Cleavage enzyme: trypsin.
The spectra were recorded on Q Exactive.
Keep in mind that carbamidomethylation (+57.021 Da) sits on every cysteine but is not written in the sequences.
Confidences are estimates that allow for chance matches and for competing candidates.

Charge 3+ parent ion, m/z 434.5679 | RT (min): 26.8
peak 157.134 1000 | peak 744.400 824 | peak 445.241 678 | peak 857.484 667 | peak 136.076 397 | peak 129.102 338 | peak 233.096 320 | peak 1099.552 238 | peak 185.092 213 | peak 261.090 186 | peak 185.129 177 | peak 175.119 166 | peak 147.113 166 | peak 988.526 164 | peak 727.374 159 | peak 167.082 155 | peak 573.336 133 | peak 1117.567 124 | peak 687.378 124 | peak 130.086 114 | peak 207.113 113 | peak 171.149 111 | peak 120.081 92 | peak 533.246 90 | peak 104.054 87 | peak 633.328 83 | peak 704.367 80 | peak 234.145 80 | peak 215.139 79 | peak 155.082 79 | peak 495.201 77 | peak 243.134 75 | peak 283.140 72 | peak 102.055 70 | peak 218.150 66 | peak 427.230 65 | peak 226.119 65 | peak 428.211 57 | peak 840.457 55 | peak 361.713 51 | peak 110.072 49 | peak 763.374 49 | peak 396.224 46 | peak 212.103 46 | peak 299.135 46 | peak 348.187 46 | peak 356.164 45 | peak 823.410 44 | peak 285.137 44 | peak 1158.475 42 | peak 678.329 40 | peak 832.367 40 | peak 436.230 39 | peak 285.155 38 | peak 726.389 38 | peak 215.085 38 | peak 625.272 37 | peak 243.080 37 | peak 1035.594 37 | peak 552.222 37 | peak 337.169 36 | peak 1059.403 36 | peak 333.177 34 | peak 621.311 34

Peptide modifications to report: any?
No.

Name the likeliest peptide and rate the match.
AIEMLGNKPNSK
Posterior probability: 0.99
Lower-ranked matches: none close

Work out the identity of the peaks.
m/z 102.055: immonium E
m/z 104.054: immonium M
m/z 129.102: y1-H2O
m/z 130.086: y1-NH3
m/z 147.113: y1
m/z 157.134: a2
m/z 185.129: b2
m/z 212.103: PN internal
m/z 215.139: IE-CO internal
m/z 233.096: EM-CO internal
m/z 234.145: y2
m/z 243.080: EM-H2O internal
m/z 243.134: IE internal
m/z 261.090: EM internal
m/z 285.155: LGN internal
m/z 299.135: PNS internal
m/z 348.187: y3
m/z 427.230: y4-H2O
m/z 428.211: y4-NH3
m/z 445.241: y4
m/z 573.336: y5
m/z 687.378: y6
m/z 726.389: y7-H2O
m/z 727.374: y7-NH3
m/z 744.400: y7
m/z 840.457: y8-NH3
m/z 857.484: y8
m/z 988.526: y9
m/z 1099.552: y10-H2O
m/z 1117.567: y10

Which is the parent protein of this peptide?
Acetate kinase (ackA, A0A0B7H073, Treponema phagedenis), residues 191 to 202.

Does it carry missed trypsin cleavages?
None present.